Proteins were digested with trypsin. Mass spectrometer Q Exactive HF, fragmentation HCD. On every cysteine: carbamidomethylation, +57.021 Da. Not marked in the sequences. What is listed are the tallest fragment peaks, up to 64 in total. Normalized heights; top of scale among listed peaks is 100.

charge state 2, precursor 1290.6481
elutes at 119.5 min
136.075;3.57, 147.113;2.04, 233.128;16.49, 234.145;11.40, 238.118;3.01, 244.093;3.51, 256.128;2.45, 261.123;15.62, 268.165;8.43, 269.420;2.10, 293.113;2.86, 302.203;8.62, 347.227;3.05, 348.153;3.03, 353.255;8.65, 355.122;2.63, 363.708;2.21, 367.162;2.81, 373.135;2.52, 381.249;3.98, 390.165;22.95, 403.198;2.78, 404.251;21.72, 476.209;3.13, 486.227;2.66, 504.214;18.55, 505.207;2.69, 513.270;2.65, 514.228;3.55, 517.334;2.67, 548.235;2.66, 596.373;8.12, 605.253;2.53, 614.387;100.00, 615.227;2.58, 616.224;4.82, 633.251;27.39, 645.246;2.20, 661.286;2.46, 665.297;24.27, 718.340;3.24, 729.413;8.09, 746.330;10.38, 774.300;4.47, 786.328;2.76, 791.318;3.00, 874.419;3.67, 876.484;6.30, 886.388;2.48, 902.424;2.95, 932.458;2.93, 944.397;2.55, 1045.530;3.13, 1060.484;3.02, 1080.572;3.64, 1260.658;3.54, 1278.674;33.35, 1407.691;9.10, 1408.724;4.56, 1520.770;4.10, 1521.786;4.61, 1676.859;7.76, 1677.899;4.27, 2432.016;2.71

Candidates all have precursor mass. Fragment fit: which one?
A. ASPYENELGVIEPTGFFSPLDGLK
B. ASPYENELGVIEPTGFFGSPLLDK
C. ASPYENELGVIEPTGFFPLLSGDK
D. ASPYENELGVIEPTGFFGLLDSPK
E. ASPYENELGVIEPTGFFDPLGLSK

Option E, ASPYENELGVIEPTGFFDPLGLSK. b and y ions matched in the spectrum: 12 for A, 12 for B, 12 for C, 12 for D and 16 for E.

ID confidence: 0.99
Fragment assignments: 147.11 (y1), 234.15 (y2), 347.23 (y3), 404.25 (y4), 517.33 (y5), 614.39 (y6), 729.41 (y7), 876.48 (y8), 1080.57 (y10), 1278.67 (y12), 1407.69 (y13), 1676.86 (y16), 256.13 (b3), 548.24 (b5), 791.32 (b7), 1060.48 (b10), 596.37 (y6-H2O), 1260.66 (y12-H2O), 238.12 (b3-H2O), 645.25 (b6-NH3), 774.30 (b7-NH3), 886.39 (b8-H2O), 944.40 (b9-NH3), 233.13 (internal PY-CO), 244.09 (internal EN), 261.12 (internal PY), 268.17 (internal PLG), 293.11 (internal YE), 348.15 (internal SPY), 355.12 (internal ENE-H2O), 373.14 (internal ENE), 381.25 (internal PLGL), 390.17 (internal PYE), 403.20 (internal PTGF), 633.25 (internal PYENE), 665.30 (internal PTGFFD), 746.33 (internal PYENEL), 136.08 (Y immonium)